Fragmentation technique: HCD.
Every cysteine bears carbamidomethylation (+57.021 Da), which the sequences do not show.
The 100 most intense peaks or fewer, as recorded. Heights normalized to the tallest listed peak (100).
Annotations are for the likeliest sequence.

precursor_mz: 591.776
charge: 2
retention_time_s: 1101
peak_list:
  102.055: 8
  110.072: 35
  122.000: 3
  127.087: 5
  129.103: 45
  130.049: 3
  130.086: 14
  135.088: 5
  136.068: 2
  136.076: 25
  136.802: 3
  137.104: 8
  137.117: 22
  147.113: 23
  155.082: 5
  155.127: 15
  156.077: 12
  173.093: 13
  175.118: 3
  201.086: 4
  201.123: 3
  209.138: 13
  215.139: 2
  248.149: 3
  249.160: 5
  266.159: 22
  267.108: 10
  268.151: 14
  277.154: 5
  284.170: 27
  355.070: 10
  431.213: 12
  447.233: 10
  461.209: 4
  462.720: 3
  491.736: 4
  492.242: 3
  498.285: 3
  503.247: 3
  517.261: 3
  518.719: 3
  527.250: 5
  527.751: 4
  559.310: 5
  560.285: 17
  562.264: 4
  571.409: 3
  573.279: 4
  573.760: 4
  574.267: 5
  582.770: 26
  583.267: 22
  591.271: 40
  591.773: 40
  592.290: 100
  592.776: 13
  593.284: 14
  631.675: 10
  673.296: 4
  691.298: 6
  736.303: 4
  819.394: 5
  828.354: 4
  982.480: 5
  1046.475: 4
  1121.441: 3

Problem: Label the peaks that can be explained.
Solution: a(1) 102.055; imm(H) 110.072; y(1)-H2O 129.103; y(1)-NH3 130.086; imm(Y) 136.076; y(1) 147.113; a(2) 173.093; b(2) 201.086; y(2)-H2O 266.159; y(2) 284.170; y(3) 447.233; y(7)^2+ 491.736; internal AYKE 492.242; b(8)^2+ 518.719; y(8)^2+ 527.250; y(8)^2+ isotope 527.751; y(4) 562.264; precursor-H2O^2+ 582.770; precursor-H2O^2+ isotope 583.267; precursor^2+ 591.773; y(5)-H2O 673.296; y(5) 691.298; b(6) 736.303; y(6) 819.394

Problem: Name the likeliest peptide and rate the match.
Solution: EAYKEDYHK
Probability: 0.99

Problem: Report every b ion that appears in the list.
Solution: b2, b6 and b8.

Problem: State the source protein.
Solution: Annexin A6 (ANXA6, P08133), residues 475 to 483.

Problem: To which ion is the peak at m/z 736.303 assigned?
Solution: m/z 736.303 is labelled b(6), which refers to the first 6 residues (EAYKED), charge 1+.